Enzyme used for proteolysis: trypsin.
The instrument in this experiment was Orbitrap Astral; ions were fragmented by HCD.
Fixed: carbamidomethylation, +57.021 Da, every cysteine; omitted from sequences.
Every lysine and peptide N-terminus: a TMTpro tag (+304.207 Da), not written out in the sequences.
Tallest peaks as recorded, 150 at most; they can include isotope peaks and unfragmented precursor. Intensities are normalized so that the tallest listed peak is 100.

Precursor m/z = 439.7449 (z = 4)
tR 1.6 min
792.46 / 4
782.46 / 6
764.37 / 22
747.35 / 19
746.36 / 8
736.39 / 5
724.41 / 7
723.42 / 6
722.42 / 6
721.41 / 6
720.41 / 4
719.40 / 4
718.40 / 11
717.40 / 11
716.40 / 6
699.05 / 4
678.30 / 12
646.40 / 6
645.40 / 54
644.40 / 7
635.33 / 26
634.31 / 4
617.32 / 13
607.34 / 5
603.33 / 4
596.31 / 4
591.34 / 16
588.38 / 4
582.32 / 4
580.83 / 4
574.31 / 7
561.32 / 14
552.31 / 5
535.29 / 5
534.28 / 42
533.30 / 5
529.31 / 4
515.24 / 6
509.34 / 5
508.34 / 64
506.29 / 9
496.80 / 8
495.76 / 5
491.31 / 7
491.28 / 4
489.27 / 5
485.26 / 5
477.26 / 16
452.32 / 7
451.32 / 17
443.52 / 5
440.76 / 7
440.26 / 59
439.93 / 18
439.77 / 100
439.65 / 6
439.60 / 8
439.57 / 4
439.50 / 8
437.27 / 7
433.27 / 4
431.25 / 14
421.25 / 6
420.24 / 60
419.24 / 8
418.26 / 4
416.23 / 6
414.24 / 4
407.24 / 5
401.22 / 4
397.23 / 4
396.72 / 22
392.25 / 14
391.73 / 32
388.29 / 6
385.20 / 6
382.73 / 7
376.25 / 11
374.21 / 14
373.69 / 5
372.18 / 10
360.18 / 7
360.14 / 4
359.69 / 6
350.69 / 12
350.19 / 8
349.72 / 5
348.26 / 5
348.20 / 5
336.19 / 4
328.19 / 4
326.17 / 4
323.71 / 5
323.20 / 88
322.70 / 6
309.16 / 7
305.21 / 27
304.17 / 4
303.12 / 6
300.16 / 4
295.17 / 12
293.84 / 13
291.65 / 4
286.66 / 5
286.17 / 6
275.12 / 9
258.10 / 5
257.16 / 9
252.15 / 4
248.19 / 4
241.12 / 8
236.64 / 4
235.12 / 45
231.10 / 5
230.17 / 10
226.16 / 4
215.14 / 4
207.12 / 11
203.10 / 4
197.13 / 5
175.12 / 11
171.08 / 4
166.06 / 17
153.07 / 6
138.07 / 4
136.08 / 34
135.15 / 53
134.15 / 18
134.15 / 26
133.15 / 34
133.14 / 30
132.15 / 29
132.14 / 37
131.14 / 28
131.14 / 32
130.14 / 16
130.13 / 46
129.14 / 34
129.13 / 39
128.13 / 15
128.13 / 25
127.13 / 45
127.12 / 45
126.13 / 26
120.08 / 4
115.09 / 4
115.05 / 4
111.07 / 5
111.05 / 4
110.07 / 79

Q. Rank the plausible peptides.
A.
#1 DNTELPHHGK (confident, 99%)

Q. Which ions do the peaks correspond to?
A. y1 451.32; y1 2+ 226.16; y2 508.34; y3 645.40; y3 2+ 323.20; y4 782.46; y4 2+ 391.73; y5 3+ 293.84; y6 2+ 496.80; y7 2+ 561.32; b1 420.24; b2 534.28; b3 635.33; b4 764.37; y2-NH3 491.31; y7-H2O 2+ 552.31; y8-NH3 2+ 603.33; b3-H2O 617.32; b4-H2O 746.36; b4-NH3 747.35; a1 392.25; a2 506.29; a3 607.34; internal TE-CO 203.10; internal PH-CO 207.12; internal TE 231.10; internal PH 235.12; internal HH 275.12; internal LPH 348.20; internal PHH 372.18; internal LPHH 485.26; imm H 110.07; cleaved tag 305.21; reporter ion 126.13; reporter ion 127.12; reporter ion 127.13; reporter ion 128.13; reporter ion 128.13; reporter ion 129.13; reporter ion 129.14; reporter ion 130.13; reporter ion 130.14; reporter ion 131.14; reporter ion 131.14; reporter ion 132.14; reporter ion 132.15; reporter ion 133.14; reporter ion 133.15; reporter ion 134.15; reporter ion 134.15; reporter ion 135.15; imm H M+1 111.07; b1 M+1 421.25; y1 M+1 452.32; y2 M+1 509.34; b2 M+1 535.29; y3 M+1 646.40

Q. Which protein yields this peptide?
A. Phosphatidylinositol 3,4,5-trisphosphate 5-phosphatase 1 (INPP5D, Q92835), residues 1163 to 1172.

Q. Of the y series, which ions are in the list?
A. y1, y2, y3, y4, y5, y6 and y7.